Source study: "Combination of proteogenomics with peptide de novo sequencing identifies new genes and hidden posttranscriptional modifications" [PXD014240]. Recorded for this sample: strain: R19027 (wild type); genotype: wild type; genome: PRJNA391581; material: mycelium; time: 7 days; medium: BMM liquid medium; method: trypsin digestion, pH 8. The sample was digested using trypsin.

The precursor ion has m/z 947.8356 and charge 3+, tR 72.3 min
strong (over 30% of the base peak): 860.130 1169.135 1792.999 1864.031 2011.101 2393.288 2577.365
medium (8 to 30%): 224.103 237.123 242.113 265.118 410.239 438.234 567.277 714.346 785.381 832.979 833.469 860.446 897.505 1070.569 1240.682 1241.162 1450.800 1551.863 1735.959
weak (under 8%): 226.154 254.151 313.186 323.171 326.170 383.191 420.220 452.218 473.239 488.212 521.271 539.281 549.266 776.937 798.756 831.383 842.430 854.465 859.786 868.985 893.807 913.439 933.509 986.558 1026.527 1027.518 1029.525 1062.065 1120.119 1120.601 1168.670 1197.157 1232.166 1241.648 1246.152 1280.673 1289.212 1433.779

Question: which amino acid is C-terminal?
R (arginine).

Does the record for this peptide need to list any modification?
No modifications to list.

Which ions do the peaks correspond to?
986.558 (y10); 1450.800 (y14); 1551.863 (y15); 832.979 (y16^2); 1735.959 (y17); 1792.999 (y18); 1864.031 (y19); 2011.101 (y20); 1070.569 (y21^2); 1120.119 (y22^2); 2393.288 (y24); 1197.157 (y24^2); 1240.682 (y25^2); 2577.365 (y26); 1289.212 (y26^2); 265.118 (b2); 831.383 (b8); 1026.527 (b20^2); 1433.779 (y14-NH3); 1062.065 (y21-NH3^2); 1232.166 (y25-NH3^2); 1280.673 (y26-NH3^2); 488.212 (b5-H2O); 237.123 (a2); 224.103 (internal-PSG-H2O); 242.113 (internal-PSG); 254.151 (internal-GPV); 313.186 (internal-AGAI); 326.170 (internal-PVE); 383.191 (internal-GPVE); 438.234 (internal-PSGPV); 473.239 (internal-PVEF); 567.277 (internal-PSGPVE)

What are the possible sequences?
{"YTPSGPVEFAGAITPNPRPVSLLASSGR": 0.99}

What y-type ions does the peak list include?
y10, y14, y15, y16, y17, y18, y19, y20, y21, y22, y24, y25 and y26.

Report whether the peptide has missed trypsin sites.
It has none.

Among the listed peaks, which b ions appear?
b2, b8 and b20.